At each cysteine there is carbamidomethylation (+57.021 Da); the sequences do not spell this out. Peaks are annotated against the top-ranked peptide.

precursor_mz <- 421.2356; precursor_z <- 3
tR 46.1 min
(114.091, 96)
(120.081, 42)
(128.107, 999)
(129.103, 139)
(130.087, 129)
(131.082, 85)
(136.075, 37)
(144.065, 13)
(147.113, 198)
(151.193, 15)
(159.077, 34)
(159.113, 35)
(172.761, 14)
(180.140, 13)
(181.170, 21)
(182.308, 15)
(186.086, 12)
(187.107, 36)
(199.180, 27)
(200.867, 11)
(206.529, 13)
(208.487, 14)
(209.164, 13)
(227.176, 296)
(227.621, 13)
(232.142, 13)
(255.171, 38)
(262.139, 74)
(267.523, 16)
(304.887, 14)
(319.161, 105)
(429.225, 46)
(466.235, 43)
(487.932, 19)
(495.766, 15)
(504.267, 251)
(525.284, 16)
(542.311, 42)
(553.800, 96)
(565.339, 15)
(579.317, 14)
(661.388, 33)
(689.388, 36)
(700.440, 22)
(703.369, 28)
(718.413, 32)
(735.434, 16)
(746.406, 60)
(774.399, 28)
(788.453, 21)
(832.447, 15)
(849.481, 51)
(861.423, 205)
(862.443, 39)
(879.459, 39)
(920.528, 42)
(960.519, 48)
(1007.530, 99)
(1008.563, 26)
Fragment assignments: 120.081 is imm F; 128.107 is a1; 129.103 is y1-H2O; 130.087 is y1-NH3; 131.082 is int SA-CO; 147.113 is y1; 159.077 is int SA; 159.113 is int VS-CO; 186.086 is int AN; 187.107 is int VS; 227.176 is a2; 255.171 is b2; 262.139 is y2; 319.161 is y3; 466.235 is y4; 504.267 is y9^2+; 553.800 is y10^2+; 579.317 is y5; 1007.530 is y9
Peptide: (ac)-LVSANRLFGDK (almost certain, 99%)
Modifications: acetylation on the N-terminus | Elemental formula: C56H92N16O17 | Calculated monoisotopic mass: 1260.6826 Da | Mass error: +1.8 ppm | Intensity explained: 69% | Bond coverage: 7 of 10 | Species: Homo sapiens | Observed mass: 1260.685 Da

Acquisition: Sampled organism(s): Homo sapiens. Peptides were generated by digestion with trypsin. Fragment ions were generated by HCD.